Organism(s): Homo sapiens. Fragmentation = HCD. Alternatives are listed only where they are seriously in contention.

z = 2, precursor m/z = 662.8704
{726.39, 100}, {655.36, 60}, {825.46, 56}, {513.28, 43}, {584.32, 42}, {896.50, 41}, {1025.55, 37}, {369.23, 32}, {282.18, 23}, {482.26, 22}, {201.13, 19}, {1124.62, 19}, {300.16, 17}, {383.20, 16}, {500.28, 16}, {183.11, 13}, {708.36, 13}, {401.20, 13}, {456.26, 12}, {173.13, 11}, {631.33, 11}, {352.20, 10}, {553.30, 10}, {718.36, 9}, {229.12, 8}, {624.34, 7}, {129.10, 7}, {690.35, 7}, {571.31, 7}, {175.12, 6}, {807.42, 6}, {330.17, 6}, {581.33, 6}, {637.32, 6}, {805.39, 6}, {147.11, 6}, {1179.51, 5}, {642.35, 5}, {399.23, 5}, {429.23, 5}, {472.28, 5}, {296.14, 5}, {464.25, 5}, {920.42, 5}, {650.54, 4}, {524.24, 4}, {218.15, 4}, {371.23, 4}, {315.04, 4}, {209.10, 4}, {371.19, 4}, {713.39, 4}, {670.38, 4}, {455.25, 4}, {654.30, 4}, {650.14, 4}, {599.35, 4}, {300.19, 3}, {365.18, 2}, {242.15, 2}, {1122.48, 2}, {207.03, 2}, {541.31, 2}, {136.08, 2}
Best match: VTVEAVAAAGSPPR (very high)
Calculated mass: 1323.7147 Da | Precursor error: +8.7 ppm | Share of listed intensity explained: 78% | Bonds covered: 11 of 13 | Precursor neutral mass: 1323.726 Da
Peak identities:
| m/z | ion |
|---|---|
| 175.12 | y1 |
| 369.23 | y3 |
| 456.26 | y4 |
| 513.28 | y5 |
| 584.32 | y6 |
| 655.36 | y7 |
| 726.39 | y8 |
| 825.46 | y9 |
| 896.50 | y10 |
| 1025.55 | y11 |
| 1124.62 | y12 |
| 201.13 | b2 |
| 300.19 | b3 |
| 429.23 | b4 |
| 500.28 | b5 |
| 599.35 | b6 |
| 670.38 | b7 |
| 352.20 | y3-NH3 |
| 183.11 | b2-H2O |
| 282.18 | b3-H2O |
| 482.26 | b5-H2O |
| 581.33 | b6-H2O |
| 173.13 | a2 |
| 472.28 | a5 |
| 229.12 | VE internal |
| 242.15 | AVA internal |
| 300.16 | VEA internal |
| 330.17 | TVE internal |
| 371.19 | EAVA internal |
| 399.23 | VEAV internal |
| 401.20 | TVEA internal |